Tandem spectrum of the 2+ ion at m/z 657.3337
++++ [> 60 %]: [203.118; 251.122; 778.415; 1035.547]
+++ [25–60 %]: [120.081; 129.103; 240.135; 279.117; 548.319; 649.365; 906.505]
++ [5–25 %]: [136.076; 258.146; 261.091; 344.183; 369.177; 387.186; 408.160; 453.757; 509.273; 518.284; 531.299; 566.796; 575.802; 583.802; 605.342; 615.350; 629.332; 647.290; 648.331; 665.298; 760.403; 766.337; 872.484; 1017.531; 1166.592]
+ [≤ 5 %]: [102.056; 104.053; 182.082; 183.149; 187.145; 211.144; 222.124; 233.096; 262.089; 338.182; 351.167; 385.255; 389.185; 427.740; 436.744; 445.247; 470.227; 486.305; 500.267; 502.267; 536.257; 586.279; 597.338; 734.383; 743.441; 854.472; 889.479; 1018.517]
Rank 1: FMEKETPLRY, high
Calculated mass: 1312.6486 Da; Precursor mass error: +3.3 ppm; Cleavages seen: 8 of 9; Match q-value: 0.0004; Source protein: Protein C-mannosyl-transferase DPY19L1 (DPY19L1, Q2PZI1); Position in protein: 397-406; Organism: Homo sapiens; Precursor neutral mass: 1312.653 Da
Fragment matches: 182.082 (y1); 338.182 (y2); 548.319 (y4); 649.365 (y5); 778.415 (y6); 906.505 (y7); 453.757 (y7^2+); 1035.547 (y8); 518.284 (y8^2+); 1166.592 (y9); 583.802 (y9^2+); 279.117 (b2); 408.160 (b3); 536.257 (b4); 665.298 (b5); 766.337 (b6); 566.796 (b9^2+); 531.299 (y4-NH3); 760.403 (y6-H2O); 889.479 (y7-NH3); 445.247 (y7-NH3^2+); 1017.531 (y8-H2O); 1018.517 (y8-NH3); 509.273 (y8-H2O^2+); 647.290 (b5-H2O); 251.122 (a2); 648.331 (prec-H2O^2+); 183.149 (internal PL-CO); 211.144 (internal PL); 233.096 (internal ME-CO); 240.135 (internal EK-H2O); 258.146 (internal EK); 261.091 (internal ME); 369.177 (internal EKE-H2O); 387.186 (internal EKE); 389.185 (internal MEK); 102.056 (imm. E); 104.053 (imm. M); 120.081 (imm. F); 136.076 (imm. Y)

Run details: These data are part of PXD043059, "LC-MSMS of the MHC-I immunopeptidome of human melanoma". Biological source: Homo sapiens. Conditions of this sample: extract: MHC class I immunoprecipitated peptides. No enzymatic digestion preceded the measurement of these peptides. These spectra were measured on orbitrap.